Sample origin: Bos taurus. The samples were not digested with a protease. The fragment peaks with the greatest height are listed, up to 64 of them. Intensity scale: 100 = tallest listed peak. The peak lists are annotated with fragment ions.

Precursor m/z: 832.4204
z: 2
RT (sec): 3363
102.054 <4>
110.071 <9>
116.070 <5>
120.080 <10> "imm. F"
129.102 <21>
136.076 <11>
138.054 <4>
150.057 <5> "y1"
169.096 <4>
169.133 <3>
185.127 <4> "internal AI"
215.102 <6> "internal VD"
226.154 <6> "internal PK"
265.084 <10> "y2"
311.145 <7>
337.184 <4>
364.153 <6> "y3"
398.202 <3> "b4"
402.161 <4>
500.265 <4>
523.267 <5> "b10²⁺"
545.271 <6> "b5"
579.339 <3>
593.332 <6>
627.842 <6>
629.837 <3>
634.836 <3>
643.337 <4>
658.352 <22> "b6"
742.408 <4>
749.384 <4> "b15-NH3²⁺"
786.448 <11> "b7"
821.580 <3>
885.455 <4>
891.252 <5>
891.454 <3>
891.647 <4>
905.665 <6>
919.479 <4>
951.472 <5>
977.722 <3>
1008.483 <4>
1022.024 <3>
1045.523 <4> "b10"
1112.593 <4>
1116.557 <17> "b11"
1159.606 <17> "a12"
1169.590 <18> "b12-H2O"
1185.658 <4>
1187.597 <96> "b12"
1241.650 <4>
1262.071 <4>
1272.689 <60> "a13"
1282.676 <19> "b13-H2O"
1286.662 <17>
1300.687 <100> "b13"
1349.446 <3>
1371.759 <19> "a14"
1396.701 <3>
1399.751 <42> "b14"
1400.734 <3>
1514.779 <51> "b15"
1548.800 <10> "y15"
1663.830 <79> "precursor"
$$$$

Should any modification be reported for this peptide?
No, nothing to report.

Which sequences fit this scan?
1. DGPKFLKSGDAAIVDM [very strong]

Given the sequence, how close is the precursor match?
The m/z calculates to 832.4216, so the error is -1.5 ppm.